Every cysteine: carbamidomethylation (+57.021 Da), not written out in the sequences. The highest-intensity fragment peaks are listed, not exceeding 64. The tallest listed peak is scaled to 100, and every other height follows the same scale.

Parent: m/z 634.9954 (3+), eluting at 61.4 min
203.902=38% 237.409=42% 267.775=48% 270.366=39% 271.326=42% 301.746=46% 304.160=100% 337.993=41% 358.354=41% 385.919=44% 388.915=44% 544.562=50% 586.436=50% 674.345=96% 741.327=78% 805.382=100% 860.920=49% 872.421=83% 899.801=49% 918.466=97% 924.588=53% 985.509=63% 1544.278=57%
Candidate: HISNGYSILLMALADER
Match probability: 0.90
Next best: none
Share of listed intensity explained: 46%
Bond coverage: 5 of 16
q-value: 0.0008
Taxon: Mycolicibacterium smegmatis
Measured neutral mass: 1901.964 Da
Annotated peaks:
m/z 304.160: y2
m/z 674.345: y6
m/z 741.327: b7-H2O
m/z 805.382: y7
m/z 872.421: b8
m/z 918.466: y8
m/z 985.509: b9

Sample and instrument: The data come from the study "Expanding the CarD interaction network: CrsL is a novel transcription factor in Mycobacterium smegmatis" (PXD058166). The sample under study is from Mycolicibacterium smegmatis. The sample: material: cells; genotype: wild type (untagged); time: stationary phase (24 h); medium: Middlebrook 7H9 with 0.2% glycerol and 0.05% Tween 80; extract: anti-FLAG immunoprecipitation eluate. The sample was digested using trypsin. Mass spectrometer: Orbitrap Fusion Lumos. Fragmentation method: HCD.